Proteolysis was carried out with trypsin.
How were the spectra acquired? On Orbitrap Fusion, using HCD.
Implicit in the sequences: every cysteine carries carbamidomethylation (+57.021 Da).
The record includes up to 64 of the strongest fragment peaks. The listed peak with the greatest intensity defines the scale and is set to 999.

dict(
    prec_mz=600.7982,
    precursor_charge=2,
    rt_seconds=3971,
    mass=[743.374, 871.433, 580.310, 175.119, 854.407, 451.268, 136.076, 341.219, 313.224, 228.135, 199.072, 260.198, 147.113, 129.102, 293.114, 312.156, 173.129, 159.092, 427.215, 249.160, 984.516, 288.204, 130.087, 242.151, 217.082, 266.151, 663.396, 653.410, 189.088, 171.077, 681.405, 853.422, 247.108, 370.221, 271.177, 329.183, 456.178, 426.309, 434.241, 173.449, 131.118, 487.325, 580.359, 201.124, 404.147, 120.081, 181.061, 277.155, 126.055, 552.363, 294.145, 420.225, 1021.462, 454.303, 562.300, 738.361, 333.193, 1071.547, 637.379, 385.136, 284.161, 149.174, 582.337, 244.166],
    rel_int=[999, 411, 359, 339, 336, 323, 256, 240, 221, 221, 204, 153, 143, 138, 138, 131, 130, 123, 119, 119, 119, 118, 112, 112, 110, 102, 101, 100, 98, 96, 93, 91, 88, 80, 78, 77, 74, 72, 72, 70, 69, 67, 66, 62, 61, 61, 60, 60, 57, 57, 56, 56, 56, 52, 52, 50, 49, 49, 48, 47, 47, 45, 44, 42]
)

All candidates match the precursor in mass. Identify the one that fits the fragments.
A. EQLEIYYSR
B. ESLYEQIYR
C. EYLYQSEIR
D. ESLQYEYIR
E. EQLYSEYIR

Option D: ESLQYEYIR.

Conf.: 99%
Identified fragments:
175.119 y1
288.204 y2
451.268 y3
580.310 y4
743.374 y5
871.433 y6
984.516 y7
1071.547 y8
217.082 b2
271.177 y2-NH3
434.241 y3-NH3
562.300 y4-H2O
853.422 y6-H2O
854.407 y6-NH3
427.215 y6-H2O++
199.072 b2-H2O
312.156 b3-H2O
189.088 a2
173.129 int. SL-CO
201.124 int. SL
242.151 int. LQ
249.160 int. YI-CO
277.155 int. YI
293.114 int. YE
329.183 int. SLQ
456.178 int. YEY
136.076 Y immonium